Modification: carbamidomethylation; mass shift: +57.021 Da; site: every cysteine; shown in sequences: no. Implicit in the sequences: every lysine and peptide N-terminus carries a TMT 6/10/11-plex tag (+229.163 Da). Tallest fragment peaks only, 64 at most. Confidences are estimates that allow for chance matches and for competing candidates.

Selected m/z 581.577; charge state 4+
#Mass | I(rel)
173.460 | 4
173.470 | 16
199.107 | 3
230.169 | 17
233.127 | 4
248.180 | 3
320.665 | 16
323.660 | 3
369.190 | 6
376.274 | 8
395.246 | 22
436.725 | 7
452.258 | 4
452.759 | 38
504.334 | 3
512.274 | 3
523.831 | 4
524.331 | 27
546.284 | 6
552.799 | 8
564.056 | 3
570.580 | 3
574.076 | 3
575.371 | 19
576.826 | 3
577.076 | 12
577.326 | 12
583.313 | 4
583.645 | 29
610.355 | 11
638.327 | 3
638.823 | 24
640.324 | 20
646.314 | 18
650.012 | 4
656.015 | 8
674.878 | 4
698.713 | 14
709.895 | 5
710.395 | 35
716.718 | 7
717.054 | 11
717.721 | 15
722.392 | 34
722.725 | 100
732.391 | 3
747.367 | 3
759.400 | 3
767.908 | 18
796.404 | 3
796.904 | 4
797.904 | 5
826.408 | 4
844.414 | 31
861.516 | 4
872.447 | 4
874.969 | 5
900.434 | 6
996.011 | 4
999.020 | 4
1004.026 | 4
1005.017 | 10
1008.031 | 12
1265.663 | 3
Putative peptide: SKDDAEGDKDAQK [0.99]
PTMs: only the fixed ones | Elemental formula: C87[13C]16H171N21[15N]4O34 | Calculated mass: 2322.2838 Da | Share of listed intensity explained: 41% | Bonds covered: 8 of 12 | Protein: non-specific serine/threonine protein kinase (CTHT_0004130, G0RZT6) | Taxon: Chaetomium thermophilum | Precursor neutral mass: 2322.279 Da | Order not shown by the fragments: S1-D3, G7-D8, K9-D10
Annotated peaks:
intact tag	230.169
y1	376.274
b3(2+)	395.246
b4(2+)	452.759
y2	504.334
y10(3+)	512.274
y5(2+)	524.331
b6(2+)	552.799
y3	575.371
p-H2O(4+)	577.076
p-NH3(4+)	577.326
b10(3+)	583.645
y7(2+)	610.355
b8(2+)	638.823
b12(3+)	650.012
y8(2+)	674.878
y9(2+)	710.395
y10-NH3(2+)	759.400
y10(2+)	767.908
b10(2+)	874.969
Apparently also in the isolation window: AHSDPYPTPSSAER (3+, m/z 581.96): b4 640.324, y6 646.314, y8 844.414, b6 900.434

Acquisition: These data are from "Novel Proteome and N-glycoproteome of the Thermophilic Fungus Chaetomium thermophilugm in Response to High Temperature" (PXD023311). Taxon: Thermochaetoides thermophila. The digesting enzyme was trypsin. Which instrument and fragmentation? Q Exactive Plus and HCD.